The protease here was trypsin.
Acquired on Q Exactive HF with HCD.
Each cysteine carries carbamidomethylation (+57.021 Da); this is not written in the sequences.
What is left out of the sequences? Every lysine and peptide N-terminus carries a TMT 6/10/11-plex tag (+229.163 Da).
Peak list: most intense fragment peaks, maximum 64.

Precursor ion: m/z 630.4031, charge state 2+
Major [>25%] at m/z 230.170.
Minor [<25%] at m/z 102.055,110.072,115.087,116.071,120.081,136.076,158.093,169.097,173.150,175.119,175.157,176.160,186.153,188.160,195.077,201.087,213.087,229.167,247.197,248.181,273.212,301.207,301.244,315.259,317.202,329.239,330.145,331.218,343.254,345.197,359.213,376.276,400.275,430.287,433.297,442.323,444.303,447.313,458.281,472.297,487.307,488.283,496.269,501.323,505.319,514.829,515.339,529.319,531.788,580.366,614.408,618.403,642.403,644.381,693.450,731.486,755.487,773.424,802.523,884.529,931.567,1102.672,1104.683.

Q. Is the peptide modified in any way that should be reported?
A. The answer is no.

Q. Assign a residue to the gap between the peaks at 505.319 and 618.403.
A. Delta = 113.084; match: leucine or isoleucine (L/I) (residue mass 113.084).

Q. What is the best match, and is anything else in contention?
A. VEALLEK [99%]

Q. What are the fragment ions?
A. 376.276 (y1 +K), 505.319 (y2 +E), 618.403 (y3 +L), 731.486 (y4 +L), 802.523 (y5 +A), 931.567 (y6 +E), 329.239 (b1 +V), 458.281 (b2 +E), 529.319 (b3 +A), 642.403 (b4 +L), 755.487 (b5 +L), 884.529 (b6 +E), 487.307 (y2-H2O), 301.244 (a1), 430.287 (a2), 501.323 (a3), 614.408 (a4), 102.055 (immonium E), 230.170 (intact tag)

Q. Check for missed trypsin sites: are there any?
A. It has none.